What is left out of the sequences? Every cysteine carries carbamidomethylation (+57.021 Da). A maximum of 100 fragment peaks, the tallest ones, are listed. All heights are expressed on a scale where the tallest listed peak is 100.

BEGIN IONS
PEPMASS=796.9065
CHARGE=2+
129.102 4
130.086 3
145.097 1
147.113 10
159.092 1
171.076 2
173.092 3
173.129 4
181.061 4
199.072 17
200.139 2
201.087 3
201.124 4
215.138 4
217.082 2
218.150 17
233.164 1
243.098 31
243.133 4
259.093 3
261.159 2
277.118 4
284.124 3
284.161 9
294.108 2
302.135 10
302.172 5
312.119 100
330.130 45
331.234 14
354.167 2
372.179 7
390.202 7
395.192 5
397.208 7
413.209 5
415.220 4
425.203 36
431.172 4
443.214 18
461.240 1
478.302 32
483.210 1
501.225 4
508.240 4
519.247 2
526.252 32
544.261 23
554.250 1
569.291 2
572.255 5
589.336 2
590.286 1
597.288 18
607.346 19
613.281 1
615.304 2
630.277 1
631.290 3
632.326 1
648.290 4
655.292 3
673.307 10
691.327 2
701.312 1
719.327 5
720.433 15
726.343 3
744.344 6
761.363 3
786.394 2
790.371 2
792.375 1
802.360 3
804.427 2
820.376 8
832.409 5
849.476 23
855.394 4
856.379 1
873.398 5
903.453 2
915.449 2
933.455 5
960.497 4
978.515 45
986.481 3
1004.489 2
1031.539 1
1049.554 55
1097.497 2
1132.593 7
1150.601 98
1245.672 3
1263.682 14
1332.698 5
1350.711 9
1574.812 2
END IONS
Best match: (ac)-AESLTAEELEFLAK
Est. probability: 99%
Modified residues: acetylation on the N-terminus; Chemical formula: C71H113N15O26; Monoisotopic mass: 1591.7981 Da; Share of listed intensity explained: 85%; Species: Trichoplusia ni; Stretches of unproven order: A1-E2
Matched peaks: 147.113 [y1 +K] | 218.150 [y2 +A] | 331.234 [y3 +L] | 478.302 [y4 +F] | 607.346 [y5 +E] | 720.433 [y6 +L] | 849.476 [y7 +E] | 978.515 [y8 +E] | 1049.554 [y9 +A] | 1150.601 [y10 +T] | 1263.682 [y11 +L] | 1350.711 [y12 +S] | 243.098 [b2 +(ac)-AE] | 330.130 [b3 +S] | 443.214 [b4 +L] | 544.261 [b5 +T] | 615.304 [b6 +A] | 744.344 [b7 +E] | 129.102 [y1-H2O] | 130.086 [y1-NH3] | 200.139 [y2-H2O] | 201.124 [y2-NH3] | 589.336 [y5-H2O] | 960.497 [y8-H2O] | 1031.539 [y9-H2O] | 1132.593 [y10-H2O] | 1245.672 [y11-H2O] | 1332.698 [y12-H2O] | 312.119 [b3-H2O] | 425.203 [b4-H2O] | 526.252 [b5-H2O] | 597.288 [b6-H2O] | 1097.497 [b10-H2O] | 302.135 [a3] | 415.220 [a4] | 145.097 [internal TA-CO] | 173.092 [internal TA] | 199.072 [internal ES-H2O] | 201.087 [internal AE] | 215.138 [internal LT] | 217.082 [internal ES] | 233.164 [internal FL-CO] | 243.133 [internal EL] | 259.093 [internal EE] | 261.159 [internal FL] | 277.118 [internal EF] | 284.161 [internal SLT-H2O] | 302.172 [internal SLT] | 354.167 [internal EEL-H2O] | 372.179 [internal EEL] | 390.202 [internal LEF] | 461.240 [internal EFLA] | 519.247 [internal ELEF]

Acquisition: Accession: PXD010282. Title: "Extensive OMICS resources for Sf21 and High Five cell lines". Species in the dataset: Spodoptera frugiperda and Trichoplusia ni. Sample details: strain: High Five; material: cells; extract: tryptic peptides, high pH reversed-phase prefractionated; method: MaxQuant Andromeda peak list, HCD FTMS. The sample was digested using trypsin. Peaks come from MaxQuant's processed lists, in which most multiply charged fragments are given as 1+.